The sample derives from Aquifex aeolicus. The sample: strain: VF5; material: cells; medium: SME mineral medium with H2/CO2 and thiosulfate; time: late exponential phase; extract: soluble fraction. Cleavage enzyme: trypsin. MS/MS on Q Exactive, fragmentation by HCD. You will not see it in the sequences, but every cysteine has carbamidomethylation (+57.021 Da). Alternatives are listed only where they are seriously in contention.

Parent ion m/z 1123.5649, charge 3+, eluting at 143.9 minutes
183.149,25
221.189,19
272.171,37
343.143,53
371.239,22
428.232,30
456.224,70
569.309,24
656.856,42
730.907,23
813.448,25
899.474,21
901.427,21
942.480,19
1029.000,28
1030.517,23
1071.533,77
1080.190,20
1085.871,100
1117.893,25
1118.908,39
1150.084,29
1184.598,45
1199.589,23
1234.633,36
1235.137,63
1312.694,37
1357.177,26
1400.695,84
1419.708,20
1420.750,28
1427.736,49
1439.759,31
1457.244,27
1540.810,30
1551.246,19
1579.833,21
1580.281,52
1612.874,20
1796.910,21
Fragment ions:
ion	m/z
y2 +PR	272.171
y3 +V	371.239
y7	813.448
y8 +E	942.480
y10 +IE	1184.598
y11(2+) +K	656.856
y12 +D	1427.736
y13 +L	1540.810
y16 +ANA	1796.910
y18(2+) +ME	1029.000
y22(2+)	1234.633
y24(2+) +NM	1357.177
y25(2+) +S	1400.695
y26(2+) +I	1457.244
y28(2+) +GM	1551.246
y30(3+) +PG	1085.871
b5	456.224
b6 +I	569.309
b9 +SNM	901.427
b11 +VA	1071.533
b12 +Q	1199.589
b13 +L	1312.694
a2	183.149
a5	428.232
precursor-NH3(3+)	1117.893
int. PGGM	343.143
y22(2+) isotope	1235.137
Peptide: IPGGMISNMVAQLMEANALDKIEEALEEVPR
Match confidence: 0.99
Other candidates: nothing close
Mods: none
Calculated mass: 3367.6826 Da
Error: -2.9 ppm
Intensity explained: 75%
Backbone bonds with an ion: 18 of 30
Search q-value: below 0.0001
Order not fixed by the main ion series: P2-G3, G4-M5, N8-M9, V10-A11, M14-E15, A16-A18, I22-E23, A25-E28, P30-R31